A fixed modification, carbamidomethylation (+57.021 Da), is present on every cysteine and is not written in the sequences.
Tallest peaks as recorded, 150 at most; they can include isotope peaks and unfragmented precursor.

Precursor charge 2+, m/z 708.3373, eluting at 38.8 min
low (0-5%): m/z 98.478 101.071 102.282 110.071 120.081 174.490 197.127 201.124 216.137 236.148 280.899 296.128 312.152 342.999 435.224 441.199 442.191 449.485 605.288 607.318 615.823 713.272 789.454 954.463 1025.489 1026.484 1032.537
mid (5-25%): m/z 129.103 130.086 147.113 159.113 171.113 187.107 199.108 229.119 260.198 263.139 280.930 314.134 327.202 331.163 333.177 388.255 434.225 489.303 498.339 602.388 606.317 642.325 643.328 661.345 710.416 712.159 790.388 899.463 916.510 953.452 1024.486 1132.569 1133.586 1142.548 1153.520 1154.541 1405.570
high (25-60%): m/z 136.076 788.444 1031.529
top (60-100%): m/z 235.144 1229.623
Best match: YVEAYENLTGEK
How sure: firm
Modified residues: none
Calculated monoisotopic mass: 1414.6616 Da
Matched intensity: 36%
Bonds covered: 8 of 11
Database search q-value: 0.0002
Observed mass: 1414.660 Da
Annotated peaks:
| m/z | ion |
|---|---|
| 129.10 | y1-H2O |
| 130.09 | y1-NH3 |
| 136.08 | Y immonium |
| 147.11 | y1 |
| 235.14 | a2 |
| 236.15 | a2 13C |
| 263.14 | b2 |
| 333.18 | y3 |
| 434.23 | y4 |
| 661.35 | y6 |
| 790.39 | y7 |
| 953.45 | y8 |
| 954.46 | y8 13C |
| 1024.49 | y9 |
| 1025.49 | y9 13C |
| 1153.52 | y10 |
Further peaks fit a co-eluting peptide: VSPTDQGELTGALK (2+, m/z 708.37): b2 187.11, y2 260.20, y4 388.26, y5 489.30, y8 788.44, y9 916.51, y10 1031.53, y12 1229.62

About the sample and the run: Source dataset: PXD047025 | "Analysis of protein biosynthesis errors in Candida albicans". The sample analysed here came from Candida albicans. Recorded for this sample: strain: T0; genotype: wild type; material: cells; medium: YPD; time: exponential phase (OD 1.0-1.5). Protease for the digest: trypsin. Instrument for these spectra: Q Exactive.